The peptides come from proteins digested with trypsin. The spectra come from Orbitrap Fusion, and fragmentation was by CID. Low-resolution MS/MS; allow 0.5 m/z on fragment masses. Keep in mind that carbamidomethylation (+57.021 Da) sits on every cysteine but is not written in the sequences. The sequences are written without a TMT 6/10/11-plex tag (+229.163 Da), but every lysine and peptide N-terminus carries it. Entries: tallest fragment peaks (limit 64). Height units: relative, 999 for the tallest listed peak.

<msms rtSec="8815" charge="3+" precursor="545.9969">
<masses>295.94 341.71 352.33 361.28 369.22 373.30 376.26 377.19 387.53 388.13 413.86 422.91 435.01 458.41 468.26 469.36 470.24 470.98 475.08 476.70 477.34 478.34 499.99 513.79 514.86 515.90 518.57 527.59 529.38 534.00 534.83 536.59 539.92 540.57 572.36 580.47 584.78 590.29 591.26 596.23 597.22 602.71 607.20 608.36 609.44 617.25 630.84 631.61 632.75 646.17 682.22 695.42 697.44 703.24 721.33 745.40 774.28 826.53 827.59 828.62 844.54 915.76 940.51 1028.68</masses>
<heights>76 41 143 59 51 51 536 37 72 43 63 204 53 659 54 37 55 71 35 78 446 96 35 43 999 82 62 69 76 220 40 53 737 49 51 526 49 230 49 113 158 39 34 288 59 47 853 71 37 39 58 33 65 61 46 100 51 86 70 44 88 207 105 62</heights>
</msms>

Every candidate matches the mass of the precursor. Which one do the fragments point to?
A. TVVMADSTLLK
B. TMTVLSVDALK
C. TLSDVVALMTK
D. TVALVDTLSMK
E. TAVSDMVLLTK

Option C, TLSDVVALMTK. Compare the matched b and y ions: 5 for A, 3 for B, 11 for C, 2 for D and 6 for E.

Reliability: near certain, 99%
Identified fragments: 514.86 = b8^2+, 630.84 = b10^2+, 539.92 = prec-H2O^3+, 458.41 = b7^2+, 376.26 = y1, 580.47 = b9^2+, 477.34 = y2, 608.36 = y3, 590.29 = y3-H2O, 422.91 = b6^2+, 597.22 = y9^2+, 745.40 = b5, 478.34 = y2 M+1, 844.54 = b6, 826.53 = b6-H2O, 1028.68 = b8, 609.44 = y3 M+1, 373.30 = b5^2+, 591.26 = y3-H2O M+1, 377.19 = y1 M+1